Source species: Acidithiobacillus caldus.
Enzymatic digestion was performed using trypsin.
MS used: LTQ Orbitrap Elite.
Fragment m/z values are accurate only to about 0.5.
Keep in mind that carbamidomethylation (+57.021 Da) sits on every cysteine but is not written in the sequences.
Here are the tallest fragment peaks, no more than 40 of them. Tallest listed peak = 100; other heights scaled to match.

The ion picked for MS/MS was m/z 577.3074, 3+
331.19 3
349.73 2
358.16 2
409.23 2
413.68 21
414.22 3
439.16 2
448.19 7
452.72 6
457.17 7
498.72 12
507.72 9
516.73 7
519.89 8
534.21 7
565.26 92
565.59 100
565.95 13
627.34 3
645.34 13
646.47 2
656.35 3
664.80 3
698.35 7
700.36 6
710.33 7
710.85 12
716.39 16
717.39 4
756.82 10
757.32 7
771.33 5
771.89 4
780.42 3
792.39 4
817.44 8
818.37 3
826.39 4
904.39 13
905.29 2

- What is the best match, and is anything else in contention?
  VAAKADAAQSTANEALAK
Estimated probability: 99%
Close rivals: none

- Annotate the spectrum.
  331.19 y3; 409.23 y8²⁺; 413.68 b9²⁺; 452.72 y9²⁺; 457.17 b10²⁺; 498.72 b11-H2O²⁺; 507.72 b11²⁺ or y10-H2O²⁺; 516.73 y10²⁺; 645.34 y6; 646.47 y6+i; 664.80 b14²⁺; 700.36 b15²⁺; 716.39 y7; 717.39 y7+i; 756.82 b16²⁺; 780.42 y16²⁺; 792.39 b17²⁺; 817.44 y8; 818.37 y8+i; 826.39 b9; 904.39 y9; 905.29 y9+i

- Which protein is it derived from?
  Lipoprotein (BAE27_07900, A0A1E7YZ59), residues 31 to 48.

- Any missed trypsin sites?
  Yes, 1; the enzyme did not cut after K4.

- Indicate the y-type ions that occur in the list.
  y3, y6, y7, y8, y9, y10 and y16.

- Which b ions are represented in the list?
  b9, b10, b14, b15, b16 and b17.